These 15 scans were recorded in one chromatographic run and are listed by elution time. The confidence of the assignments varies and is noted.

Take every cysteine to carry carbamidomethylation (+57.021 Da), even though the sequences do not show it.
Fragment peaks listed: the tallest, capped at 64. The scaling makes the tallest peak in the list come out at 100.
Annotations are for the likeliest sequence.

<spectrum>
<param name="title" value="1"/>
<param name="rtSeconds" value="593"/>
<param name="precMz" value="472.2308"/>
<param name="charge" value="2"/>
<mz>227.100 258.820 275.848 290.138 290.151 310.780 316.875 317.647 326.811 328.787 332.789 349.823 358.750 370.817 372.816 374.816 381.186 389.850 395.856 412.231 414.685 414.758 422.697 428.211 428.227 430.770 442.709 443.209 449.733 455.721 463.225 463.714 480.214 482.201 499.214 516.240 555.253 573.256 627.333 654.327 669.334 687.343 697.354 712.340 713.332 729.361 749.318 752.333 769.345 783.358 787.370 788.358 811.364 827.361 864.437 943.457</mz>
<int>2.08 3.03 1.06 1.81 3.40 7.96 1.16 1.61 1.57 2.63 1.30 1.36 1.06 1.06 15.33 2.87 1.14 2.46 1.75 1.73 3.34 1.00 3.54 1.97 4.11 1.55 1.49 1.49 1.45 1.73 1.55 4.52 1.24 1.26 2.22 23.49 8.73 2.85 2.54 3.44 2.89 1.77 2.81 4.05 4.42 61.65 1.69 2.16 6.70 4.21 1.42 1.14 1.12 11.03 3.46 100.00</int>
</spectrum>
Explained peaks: 516.24 -> y4 | 729.36 -> y6 +GR | 422.70 -> y7(2+) +D | 428.23 -> b4 | 654.33 -> b6 +PE | 769.35 -> b7 +D | 499.21 -> y4-NH3 | 712.34 -> y6-NH3 | 827.36 -> y7-NH3 | 463.23 -> p-H2O(2+) | 463.71 -> p-NH3(2+) | 943.46 -> p
ID: VDGRPEDR
Estimated probability: 0.99
Intensity explained: 66%
Bond coverage: 5 of 7
Precursor neutral mass: 942.447 Da
Order not shown by the fragments: G3-R4, P5-E6

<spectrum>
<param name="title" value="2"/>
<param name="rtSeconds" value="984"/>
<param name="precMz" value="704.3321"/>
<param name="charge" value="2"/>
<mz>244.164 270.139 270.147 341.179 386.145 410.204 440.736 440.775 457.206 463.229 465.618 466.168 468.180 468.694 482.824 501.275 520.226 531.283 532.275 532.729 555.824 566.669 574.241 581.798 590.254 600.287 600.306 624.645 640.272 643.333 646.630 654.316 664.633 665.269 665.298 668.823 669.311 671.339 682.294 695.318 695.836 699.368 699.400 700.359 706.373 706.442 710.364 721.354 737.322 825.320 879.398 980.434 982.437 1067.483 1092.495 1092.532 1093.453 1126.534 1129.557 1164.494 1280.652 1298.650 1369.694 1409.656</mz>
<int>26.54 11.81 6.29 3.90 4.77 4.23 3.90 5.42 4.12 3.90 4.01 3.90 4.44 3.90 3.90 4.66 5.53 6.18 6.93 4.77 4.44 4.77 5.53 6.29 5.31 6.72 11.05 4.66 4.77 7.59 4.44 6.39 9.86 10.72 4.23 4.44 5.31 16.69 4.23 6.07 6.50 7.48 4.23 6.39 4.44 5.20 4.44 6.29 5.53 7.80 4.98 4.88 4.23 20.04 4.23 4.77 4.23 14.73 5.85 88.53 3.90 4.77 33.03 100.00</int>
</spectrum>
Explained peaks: 244.16 -> y2 +PK | 468.18 -> y4 +AD(+37.96) | 640.27 -> y6 +AT | 737.32 -> y7 +P | 879.40 -> y9 +AA | 980.43 -> y10 +T | 1067.48 -> y11 +S | 668.82 -> y14(2+) +PAT | 341.18 -> b4 | 600.31 -> b7 +STA | 671.34 -> b8 +A | 1164.49 -> b13 | 410.20 -> b5-H2O | 695.32 -> p-H2O(2+) | 270.15 -> internal PAT
ID: APATSTAAPATADPK, carrying a potassium ion in place of a proton (+37.956 Da) at an undetermined site
Estimated probability: 0.90
Precursor neutral mass: 1406.650 Da

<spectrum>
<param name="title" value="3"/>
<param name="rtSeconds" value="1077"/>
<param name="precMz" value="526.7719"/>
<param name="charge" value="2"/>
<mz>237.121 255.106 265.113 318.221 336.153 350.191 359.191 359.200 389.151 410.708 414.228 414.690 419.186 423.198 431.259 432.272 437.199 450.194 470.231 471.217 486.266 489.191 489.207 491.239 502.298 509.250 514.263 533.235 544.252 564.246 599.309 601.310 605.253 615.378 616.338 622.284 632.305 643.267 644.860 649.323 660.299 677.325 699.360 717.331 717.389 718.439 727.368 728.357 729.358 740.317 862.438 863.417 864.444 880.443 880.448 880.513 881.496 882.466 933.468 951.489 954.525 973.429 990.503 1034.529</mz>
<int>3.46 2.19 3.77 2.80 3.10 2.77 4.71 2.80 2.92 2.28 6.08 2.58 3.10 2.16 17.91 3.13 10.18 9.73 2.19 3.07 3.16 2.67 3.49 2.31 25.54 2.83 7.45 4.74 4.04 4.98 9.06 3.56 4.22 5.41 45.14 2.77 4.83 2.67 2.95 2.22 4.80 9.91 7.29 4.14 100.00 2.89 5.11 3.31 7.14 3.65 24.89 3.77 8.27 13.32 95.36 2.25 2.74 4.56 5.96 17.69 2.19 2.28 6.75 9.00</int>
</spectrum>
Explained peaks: 431.26 -> y4 | 502.30 -> y5 +A | 616.34 -> y6 +N | 717.39 -> y7 +T | 359.20 -> y7(2+) | 880.45 -> y8 +Y | 951.49 -> y9 +A | 336.15 -> b3 +TAY | 437.20 -> b4 +T | 622.28 -> b6 +NA | 414.23 -> y4-NH3 | 599.31 -> y6-NH3 | 350.19 -> y7-H2O(2+) | 862.44 -> y8-H2O | 863.42 -> y8-NH3 | 933.47 -> y9-H2O | 419.19 -> b4-H2O | 533.24 -> b5-H2O | 605.25 -> b6-NH3 | 450.19 -> internal AYTN
ID: TAYTNANLGK
Estimated probability: 0.99
Intensity explained: 68%
Bond coverage: 6 of 9
Precursor neutral mass: 1051.529 Da
Order not shown by the fragments: N7-K10

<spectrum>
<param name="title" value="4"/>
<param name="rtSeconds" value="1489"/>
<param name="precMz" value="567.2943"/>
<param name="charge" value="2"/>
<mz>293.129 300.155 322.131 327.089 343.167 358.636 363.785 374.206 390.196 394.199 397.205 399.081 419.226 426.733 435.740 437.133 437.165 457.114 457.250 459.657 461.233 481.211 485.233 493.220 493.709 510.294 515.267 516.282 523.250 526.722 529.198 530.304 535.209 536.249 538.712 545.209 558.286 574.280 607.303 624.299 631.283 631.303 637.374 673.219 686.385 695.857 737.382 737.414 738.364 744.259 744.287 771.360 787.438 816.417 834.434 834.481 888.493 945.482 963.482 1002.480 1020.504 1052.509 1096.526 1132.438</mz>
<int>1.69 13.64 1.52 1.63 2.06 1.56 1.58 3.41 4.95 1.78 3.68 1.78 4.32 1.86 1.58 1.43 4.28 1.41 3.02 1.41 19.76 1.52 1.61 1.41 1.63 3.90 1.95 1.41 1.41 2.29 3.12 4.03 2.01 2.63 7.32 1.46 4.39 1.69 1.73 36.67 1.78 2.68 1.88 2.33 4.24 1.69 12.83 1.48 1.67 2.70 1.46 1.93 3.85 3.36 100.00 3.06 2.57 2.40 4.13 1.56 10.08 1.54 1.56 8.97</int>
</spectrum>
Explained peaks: 390.20 -> y4 | 461.23 -> y5 +A | 624.30 -> y6 +Y | 737.38 -> y7 +I | 834.43 -> y8 +P | 963.48 -> y9 +E | 1020.50 -> y10 +G | 300.16 -> b3 +LGE | 397.21 -> b4 +P | 510.29 -> b5 +I | 816.42 -> y8-H2O | 945.48 -> y9-H2O | 1002.48 -> y10-H2O | 558.29 -> p-H2O(2+) | 374.21 -> internal PIY | 419.23 -> internal IYAA | 516.28 -> internal PIYAA
ID: LGEPIYAADGK
Estimated probability: 0.99
Intensity explained: 68%
Bond coverage: 7 of 10
Precursor neutral mass: 1132.574 Da
Order not shown by the fragments: A8-K11

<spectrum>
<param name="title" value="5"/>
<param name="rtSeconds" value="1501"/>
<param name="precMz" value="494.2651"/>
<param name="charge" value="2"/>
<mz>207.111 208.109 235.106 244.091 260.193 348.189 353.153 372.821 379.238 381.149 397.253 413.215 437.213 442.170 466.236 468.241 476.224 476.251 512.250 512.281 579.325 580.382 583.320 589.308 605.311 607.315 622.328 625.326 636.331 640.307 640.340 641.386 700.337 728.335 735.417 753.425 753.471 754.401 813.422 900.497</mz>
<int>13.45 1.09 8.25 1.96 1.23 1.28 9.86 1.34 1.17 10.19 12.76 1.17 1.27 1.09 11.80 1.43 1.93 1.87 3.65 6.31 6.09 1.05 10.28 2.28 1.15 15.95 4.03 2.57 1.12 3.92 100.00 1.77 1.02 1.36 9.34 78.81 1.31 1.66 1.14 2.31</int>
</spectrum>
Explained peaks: 260.19 -> y2 +LK | 397.25 -> y3 +H | 512.28 -> y4 +D | 583.32 -> y5 +A | 640.34 -> y6 +G | 753.43 -> y7 +L | 900.50 -> y8 +F | 235.11 -> b2 +SF | 348.19 -> b3 +L | 476.25 -> b5 +GA | 728.34 -> b7 +DH | 622.33 -> y6-H2O | 735.42 -> y7-H2O | 207.11 -> a2 | 700.34 -> a7 | 244.09 -> internal GAD | 381.15 -> internal GADH | 437.21 -> internal ADHL
ID: SFLGADHLK
Estimated probability: 0.99
Intensity explained: 78%
Bond coverage: 7 of 8
Precursor neutral mass: 986.516 Da
Order not shown by the fragments: L8-K9

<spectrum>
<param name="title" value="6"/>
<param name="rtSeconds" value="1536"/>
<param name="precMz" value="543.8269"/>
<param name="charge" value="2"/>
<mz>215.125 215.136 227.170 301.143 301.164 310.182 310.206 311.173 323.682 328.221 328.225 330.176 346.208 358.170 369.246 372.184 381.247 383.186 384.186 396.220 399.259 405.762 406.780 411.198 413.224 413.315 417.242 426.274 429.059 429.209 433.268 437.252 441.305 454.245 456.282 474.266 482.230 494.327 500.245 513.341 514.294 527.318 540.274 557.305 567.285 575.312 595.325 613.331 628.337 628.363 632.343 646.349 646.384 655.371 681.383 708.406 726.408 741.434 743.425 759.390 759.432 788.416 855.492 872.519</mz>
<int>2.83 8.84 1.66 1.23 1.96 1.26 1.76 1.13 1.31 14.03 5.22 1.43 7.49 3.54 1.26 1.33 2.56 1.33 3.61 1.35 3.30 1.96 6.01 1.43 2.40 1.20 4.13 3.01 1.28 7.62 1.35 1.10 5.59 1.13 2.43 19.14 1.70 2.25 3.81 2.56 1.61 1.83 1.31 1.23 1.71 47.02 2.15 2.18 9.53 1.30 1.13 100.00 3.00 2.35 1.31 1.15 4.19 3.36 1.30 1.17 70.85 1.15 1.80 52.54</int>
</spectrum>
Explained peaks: 346.21 -> y3 +QAK | 417.24 -> y4 +A | 474.27 -> y5 +G | 575.31 -> y6 +T | 646.35 -> y7 +A | 323.68 -> y7(2+) | 759.43 -> y8 +I | 872.52 -> y9 +I | 215.14 -> b2 +TI | 328.23 -> b3 +I | 441.31 -> b4 +I | 557.31 -> y6-H2O | 628.34 -> y7-H2O | 855.49 -> y9-NH3 | 494.33 -> b5-H2O | 358.17 -> internal TGAQ | 399.26 -> internal IIAT
ID: TIIIATGAQAK
Estimated probability: 0.99
Intensity explained: 76%
Bond coverage: 7 of 10
Precursor neutral mass: 1085.639 Da
Order not shown by the fragments: T1-I2, Q9-K11

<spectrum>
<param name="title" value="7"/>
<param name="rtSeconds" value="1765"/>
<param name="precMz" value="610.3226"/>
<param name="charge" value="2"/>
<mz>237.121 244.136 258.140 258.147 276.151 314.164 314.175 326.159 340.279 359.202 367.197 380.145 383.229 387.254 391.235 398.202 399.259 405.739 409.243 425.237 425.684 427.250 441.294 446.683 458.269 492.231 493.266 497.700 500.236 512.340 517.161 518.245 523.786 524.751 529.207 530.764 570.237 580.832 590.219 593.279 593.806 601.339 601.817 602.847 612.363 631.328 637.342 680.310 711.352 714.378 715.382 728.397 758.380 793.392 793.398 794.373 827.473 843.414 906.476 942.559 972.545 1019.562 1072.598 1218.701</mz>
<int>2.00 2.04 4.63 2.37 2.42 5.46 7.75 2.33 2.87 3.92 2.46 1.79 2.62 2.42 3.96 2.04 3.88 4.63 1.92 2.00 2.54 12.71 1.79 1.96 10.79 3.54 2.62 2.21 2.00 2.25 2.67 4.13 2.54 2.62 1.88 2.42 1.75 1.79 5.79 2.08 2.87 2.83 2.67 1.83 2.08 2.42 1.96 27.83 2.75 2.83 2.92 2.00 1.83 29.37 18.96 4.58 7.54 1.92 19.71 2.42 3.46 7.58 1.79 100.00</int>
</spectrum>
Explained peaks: 276.15 -> y2 +EK | 492.23 -> y4 +TD | 593.28 -> y5 +T | 680.31 -> y6 +S | 793.39 -> y7 +L | 906.48 -> y8 +L | 1019.56 -> y9 +L | 314.18 -> b3 +AEL | 427.25 -> b4 +L | 258.15 -> y2-H2O | 409.24 -> b4-H2O | 399.26 -> a4 | 601.82 -> p-NH3(2+)
ID: AELLLSTTDEK
Estimated probability: 0.99
Intensity explained: 32%
Bond coverage: 7 of 10
Precursor neutral mass: 1218.631 Da
Order not shown by the fragments: A1-E2, T8-D9, E10-K11

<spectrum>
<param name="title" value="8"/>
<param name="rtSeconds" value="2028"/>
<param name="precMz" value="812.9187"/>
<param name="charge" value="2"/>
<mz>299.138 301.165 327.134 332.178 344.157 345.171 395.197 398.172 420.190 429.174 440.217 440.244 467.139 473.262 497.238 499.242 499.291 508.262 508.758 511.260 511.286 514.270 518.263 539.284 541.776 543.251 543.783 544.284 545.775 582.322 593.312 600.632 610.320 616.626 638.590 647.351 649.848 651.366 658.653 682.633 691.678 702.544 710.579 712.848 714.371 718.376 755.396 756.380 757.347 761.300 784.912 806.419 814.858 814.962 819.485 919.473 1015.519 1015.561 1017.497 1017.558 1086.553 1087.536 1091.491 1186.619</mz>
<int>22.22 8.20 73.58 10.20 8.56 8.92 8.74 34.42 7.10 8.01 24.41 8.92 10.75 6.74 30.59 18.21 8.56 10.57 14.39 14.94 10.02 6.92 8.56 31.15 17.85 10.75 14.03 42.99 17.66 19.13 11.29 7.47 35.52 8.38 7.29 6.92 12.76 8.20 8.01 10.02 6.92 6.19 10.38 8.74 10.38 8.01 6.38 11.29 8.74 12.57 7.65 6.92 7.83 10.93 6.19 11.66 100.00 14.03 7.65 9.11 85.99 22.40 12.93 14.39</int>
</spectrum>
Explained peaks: 647.35 -> y6 | 718.38 -> y7 +A | 1015.52 -> y10 +PAE | 508.26 -> y10(2+) | 1086.55 -> y11 +A | 543.78 -> y11(2+) | 593.31 -> y12(2+) +V | 649.85 -> y13(2+) +I | 327.13 -> b2 +YY | 440.22 -> b3 +I | 539.28 -> b4 +V | 610.32 -> b5 +A | 299.14 -> a2
ID: YYIVAPAEASSNLAR
Estimated probability: 0.85
Intensity explained: 42%
Bond coverage: 6 of 14
Precursor neutral mass: 1623.823 Da
Order not shown by the fragments: P6-E8, S10-R15

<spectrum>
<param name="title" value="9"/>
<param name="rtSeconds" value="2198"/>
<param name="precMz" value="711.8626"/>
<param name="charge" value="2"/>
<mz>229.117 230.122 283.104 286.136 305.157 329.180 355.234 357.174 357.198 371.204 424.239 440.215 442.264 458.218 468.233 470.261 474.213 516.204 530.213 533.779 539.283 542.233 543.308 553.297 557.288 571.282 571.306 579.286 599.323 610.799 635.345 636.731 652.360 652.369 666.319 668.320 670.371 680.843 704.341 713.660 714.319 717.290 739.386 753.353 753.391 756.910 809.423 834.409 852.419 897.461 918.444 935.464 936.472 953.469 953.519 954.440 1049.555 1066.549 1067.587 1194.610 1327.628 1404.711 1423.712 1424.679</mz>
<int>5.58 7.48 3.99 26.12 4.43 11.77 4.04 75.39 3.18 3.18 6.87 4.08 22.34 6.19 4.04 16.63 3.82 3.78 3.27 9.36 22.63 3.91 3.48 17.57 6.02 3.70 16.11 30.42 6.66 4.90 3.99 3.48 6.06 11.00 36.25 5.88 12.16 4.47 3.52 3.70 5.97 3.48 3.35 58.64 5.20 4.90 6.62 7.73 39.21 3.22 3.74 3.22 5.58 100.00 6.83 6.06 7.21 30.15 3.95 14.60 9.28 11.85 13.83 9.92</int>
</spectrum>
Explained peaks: 579.29 -> y5 | 666.32 -> y6 +S | 753.35 -> y7 +S | 852.42 -> y8 +V | 953.47 -> y9 +T | 1066.55 -> y10 +I | 533.78 -> y10(2+) | 1194.61 -> y12 +GA | 229.12 -> b2 +DL | 286.14 -> b3 +G | 357.17 -> b4 +A | 470.26 -> b5 +I | 571.31 -> b6 +T | 670.37 -> b7 +V | 834.41 -> y8-H2O | 935.46 -> y9-H2O | 468.23 -> y9-H2O(2+) | 553.30 -> b6-H2O | 652.37 -> b7-H2O | 739.39 -> b8-H2O | 329.18 -> a4 | 442.26 -> a5 | 355.23 -> internal LGAI
ID: DLGAITVSSGFAER
Estimated probability: 0.99
Intensity explained: 70%
Bond coverage: 8 of 13
Precursor neutral mass: 1421.711 Da
Order not shown by the fragments: D1-L2, G10-R14

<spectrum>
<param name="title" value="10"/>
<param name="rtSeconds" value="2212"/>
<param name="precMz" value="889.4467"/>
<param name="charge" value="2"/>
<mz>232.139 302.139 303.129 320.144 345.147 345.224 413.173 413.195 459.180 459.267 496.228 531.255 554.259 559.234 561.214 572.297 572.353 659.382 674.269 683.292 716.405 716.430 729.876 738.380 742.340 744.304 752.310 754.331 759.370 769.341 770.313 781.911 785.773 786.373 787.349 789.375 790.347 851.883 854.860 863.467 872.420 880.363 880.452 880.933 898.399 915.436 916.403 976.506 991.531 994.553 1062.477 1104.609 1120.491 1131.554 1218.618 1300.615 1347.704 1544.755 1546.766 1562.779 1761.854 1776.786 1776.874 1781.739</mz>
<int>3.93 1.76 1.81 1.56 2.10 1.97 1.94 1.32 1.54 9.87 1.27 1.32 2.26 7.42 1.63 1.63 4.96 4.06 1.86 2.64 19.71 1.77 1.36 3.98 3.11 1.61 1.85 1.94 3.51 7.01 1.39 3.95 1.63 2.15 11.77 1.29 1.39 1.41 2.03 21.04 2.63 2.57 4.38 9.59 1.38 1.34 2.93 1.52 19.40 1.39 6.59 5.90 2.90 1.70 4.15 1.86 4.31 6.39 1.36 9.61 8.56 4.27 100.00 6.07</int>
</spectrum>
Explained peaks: 232.14 -> y2 +GR | 345.22 -> y3 +I | 459.27 -> y4 +N | 572.35 -> y5 +L | 659.38 -> y6 +S | 716.41 -> y7 +G | 863.47 -> y8 +F | 991.53 -> y9 +Q | 1104.61 -> y10 +I | 1347.70 -> y12 +Q(+0.98)N | 738.38 -> y13(2+) +Q | 1562.78 -> y14 +S | 781.91 -> y14(2+) | 303.13 -> b3 +SQS | 674.27 -> b6 +QQ(+0.98)N | 787.35 -> b7 +I | 1062.48 -> b9 +QF | 1546.77 -> b14 | 729.88 -> y13-NH3(2+) | 1544.76 -> y14-H2O | 413.17 -> b4-H2O | 769.34 -> b7-H2O | 898.40 -> b8-NH3 | 880.45 -> p-H2O(2+) | 880.93 -> p-NH3(2+) | 459.18 -> internal SQQ(+0.98)N
ID: SQSQQ(+0.98)NIQFGSLNIGR
Estimated probability: 0.50
Next best: SQSQQN(+0.98)IQFGSLNIGR (0.45)
Precursor neutral mass: 1776.879 Da

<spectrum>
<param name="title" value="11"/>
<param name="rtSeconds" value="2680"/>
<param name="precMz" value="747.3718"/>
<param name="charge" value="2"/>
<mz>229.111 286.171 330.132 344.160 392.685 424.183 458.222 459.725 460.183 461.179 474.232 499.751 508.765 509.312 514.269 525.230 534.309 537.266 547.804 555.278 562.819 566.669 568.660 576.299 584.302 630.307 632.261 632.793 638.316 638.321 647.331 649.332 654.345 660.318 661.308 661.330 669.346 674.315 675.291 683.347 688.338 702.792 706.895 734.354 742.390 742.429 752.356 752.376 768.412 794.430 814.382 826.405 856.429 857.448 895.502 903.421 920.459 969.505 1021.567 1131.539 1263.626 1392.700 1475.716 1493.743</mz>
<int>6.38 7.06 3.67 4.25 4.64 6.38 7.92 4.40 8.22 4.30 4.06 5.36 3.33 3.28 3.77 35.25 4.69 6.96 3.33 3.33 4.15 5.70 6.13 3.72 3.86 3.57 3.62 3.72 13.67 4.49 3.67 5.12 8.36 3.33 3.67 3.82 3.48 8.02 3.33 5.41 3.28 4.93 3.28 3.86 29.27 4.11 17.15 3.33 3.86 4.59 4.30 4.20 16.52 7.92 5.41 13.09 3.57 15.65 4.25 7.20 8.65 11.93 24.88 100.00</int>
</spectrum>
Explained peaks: 742.39 -> y7 | 856.43 -> y8 +N | 969.51 -> y9 +I | 1392.70 -> y12 +PYY | 525.23 -> b4 | 638.32 -> b5 +I | 752.36 -> b6 +N | 920.46 -> b8 +PA | 688.34 -> y12-NH3(2+) | 344.16 -> b3-H2O | 734.35 -> b6-H2O | 903.42 -> b8-NH3 | 1493.74 -> p | 424.18 -> internal PYY | 474.23 -> internal PAGFT | 537.27 -> internal PYYI
ID: TPYYINPAGFTIH
Estimated probability: 0.80
Precursor neutral mass: 1492.729 Da

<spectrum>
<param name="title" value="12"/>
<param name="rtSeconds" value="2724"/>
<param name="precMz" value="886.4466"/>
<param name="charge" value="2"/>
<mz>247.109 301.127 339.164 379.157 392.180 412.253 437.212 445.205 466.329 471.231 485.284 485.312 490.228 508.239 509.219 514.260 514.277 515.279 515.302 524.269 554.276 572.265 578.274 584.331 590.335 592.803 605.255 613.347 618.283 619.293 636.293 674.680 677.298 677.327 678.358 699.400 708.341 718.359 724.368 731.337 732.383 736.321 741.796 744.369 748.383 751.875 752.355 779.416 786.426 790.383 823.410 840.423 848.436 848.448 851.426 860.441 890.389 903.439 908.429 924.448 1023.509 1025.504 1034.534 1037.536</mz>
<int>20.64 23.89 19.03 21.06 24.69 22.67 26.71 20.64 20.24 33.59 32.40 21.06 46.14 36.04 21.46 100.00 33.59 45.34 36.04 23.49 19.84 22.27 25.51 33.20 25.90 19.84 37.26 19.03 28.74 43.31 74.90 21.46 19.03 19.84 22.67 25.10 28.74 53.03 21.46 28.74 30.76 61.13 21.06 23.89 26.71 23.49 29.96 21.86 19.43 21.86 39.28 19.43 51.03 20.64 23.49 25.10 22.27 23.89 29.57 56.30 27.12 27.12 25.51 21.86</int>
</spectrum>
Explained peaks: 752.36 -> y7 | 924.45 -> y9 +TA | 1023.51 -> y10 +V | 508.24 -> b5 | 636.29 -> b6 +Q | 848.45 -> b8 +LV | 572.27 -> y6-NH3 | 490.23 -> b5-H2O | 618.28 -> b6-H2O
ID: AYTTAQLVTAYTNANLG
Estimated probability: 0.90
Intensity explained: 18%
Bond coverage: 5 of 16
Precursor neutral mass: 1770.879 Da
Order not shown by the fragments: A1-A5, T9-A10, Y11-G17

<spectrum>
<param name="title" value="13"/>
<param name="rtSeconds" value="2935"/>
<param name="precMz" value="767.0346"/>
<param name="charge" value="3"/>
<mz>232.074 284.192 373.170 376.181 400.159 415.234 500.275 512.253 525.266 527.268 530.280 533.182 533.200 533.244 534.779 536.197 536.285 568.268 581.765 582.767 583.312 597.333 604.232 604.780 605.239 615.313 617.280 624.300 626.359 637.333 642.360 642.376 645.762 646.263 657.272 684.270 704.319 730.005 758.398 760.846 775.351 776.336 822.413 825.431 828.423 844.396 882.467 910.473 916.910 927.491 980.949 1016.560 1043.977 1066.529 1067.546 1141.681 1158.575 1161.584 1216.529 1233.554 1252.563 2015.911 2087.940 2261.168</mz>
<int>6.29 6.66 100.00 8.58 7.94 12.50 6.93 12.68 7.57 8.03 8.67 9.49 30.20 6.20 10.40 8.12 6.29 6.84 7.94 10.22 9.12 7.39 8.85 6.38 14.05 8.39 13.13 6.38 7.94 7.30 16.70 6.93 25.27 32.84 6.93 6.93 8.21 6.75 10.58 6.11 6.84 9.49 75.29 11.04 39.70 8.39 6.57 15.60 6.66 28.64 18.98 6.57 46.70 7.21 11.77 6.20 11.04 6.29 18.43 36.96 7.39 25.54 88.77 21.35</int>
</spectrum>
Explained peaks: 536.29 -> y4 | 637.33 -> y5 +T | 822.41 -> y7 +GQ | 1066.53 -> y9 +MI | 2015.91 -> y19 | 1043.98 -> y20(2+) +A | 284.19 -> b3 +VIA | 583.31 -> b7 | 825.43 -> b9 +NQ | 1233.55 -> b13 | 525.27 -> y9-NH3(2+) | 1216.53 -> b13-NH3
ID: VIAGGANNQLADAMIGQTVFDR with a potassium ion in place of a proton (+37.956 Da) (unlocalised)
Estimated probability: 0.40
Precursor neutral mass: 2298.082 Da

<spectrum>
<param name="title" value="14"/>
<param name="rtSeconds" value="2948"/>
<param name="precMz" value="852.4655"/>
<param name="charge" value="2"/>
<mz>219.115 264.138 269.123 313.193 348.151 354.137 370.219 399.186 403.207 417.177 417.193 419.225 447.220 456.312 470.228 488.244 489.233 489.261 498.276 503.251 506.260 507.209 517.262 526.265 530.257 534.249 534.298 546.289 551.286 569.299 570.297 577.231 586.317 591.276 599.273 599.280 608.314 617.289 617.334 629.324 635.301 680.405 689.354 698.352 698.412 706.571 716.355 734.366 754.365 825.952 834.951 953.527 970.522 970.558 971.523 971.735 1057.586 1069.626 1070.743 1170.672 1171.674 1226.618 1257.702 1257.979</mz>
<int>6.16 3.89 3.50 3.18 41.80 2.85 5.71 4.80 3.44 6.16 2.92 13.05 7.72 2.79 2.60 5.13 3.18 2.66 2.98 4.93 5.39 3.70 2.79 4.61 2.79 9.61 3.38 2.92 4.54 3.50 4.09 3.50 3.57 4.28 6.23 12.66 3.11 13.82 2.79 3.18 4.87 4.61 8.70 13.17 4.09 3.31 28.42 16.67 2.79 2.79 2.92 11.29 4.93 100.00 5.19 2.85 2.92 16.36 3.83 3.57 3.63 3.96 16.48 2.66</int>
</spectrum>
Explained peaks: 970.56 -> y9 | 1069.63 -> y10 +V | 1170.67 -> y11 +T | 1257.70 -> y12 +S | 219.12 -> b2 +FA | 348.15 -> b3 +Q(+0.98) | 447.22 -> b4 +V | 534.25 -> b5 +S | 635.30 -> b6 +T | 734.37 -> b7 +V | 1057.59 -> b10 +PII | 629.32 -> y6-H2O | 953.53 -> y9-NH3 | 617.29 -> b6-H2O | 716.36 -> b7-H2O | 419.23 -> a4 | 506.26 -> a5 | 417.19 -> internal Q(+0.98)VST | 1171.67 -> y11 13C
ID: FAQ(+0.98)VSTVPIINGLTDK
Estimated probability: 0.90
Intensity explained: 62%
Bond coverage: 7 of 15
Precursor neutral mass: 1702.916 Da
Order not shown by the fragments: F1-A2, P8-I10, N11-K16

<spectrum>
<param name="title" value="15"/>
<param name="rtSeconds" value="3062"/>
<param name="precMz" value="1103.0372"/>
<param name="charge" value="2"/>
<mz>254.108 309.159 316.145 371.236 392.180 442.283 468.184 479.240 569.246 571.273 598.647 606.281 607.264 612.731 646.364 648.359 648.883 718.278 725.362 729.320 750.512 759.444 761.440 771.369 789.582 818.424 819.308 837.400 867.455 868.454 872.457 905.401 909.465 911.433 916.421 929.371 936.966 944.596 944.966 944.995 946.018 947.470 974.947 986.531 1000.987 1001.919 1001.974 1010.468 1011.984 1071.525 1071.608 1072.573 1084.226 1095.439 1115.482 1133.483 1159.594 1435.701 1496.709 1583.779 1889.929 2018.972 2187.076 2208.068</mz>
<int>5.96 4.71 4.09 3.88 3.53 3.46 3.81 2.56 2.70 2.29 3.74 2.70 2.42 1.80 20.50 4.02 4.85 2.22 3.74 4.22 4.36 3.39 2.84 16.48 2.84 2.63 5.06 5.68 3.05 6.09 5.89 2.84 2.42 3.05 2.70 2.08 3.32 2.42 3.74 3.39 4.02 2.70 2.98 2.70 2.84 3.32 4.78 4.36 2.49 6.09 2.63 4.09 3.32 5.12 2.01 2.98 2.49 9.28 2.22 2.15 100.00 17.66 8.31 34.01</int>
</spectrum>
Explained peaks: 371.24 -> y3 +PVR | 442.28 -> y4 +A | 646.36 -> y6 +GF | 759.44 -> y7 +I | 1072.57 -> y10 +PTN(+0.98) | 1159.59 -> y11 +S | 1889.93 -> y18 | 2018.97 -> y19 +E | 316.15 -> b3 +SVE | 771.37 -> b7 | 1133.48 -> b11 | 936.97 -> y18-NH3(2+) | 1000.99 -> y19-H2O(2+) | 606.28 -> b6-H2O | 607.26 -> b6-NH3 | 1115.48 -> b11-H2O
ID: SVEPPNFGSMSPTN(+0.98)IGFAPVR
Estimated probability: 0.85
Intensity explained: 48%
Bond coverage: 9 of 20
Precursor neutral mass: 2204.060 Da
Order not shown by the fragments: S1-V2, P4-F7, G8-M10, P12-N14, G16-F17, P19-R21

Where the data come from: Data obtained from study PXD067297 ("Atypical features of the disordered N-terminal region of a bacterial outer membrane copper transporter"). Sample species: Caulobacter vibrioides NA1000. The sample: strain: NA1000; medium: PYE. Digestion protease: trypsin. Acquisition was done on timsTOF Pro.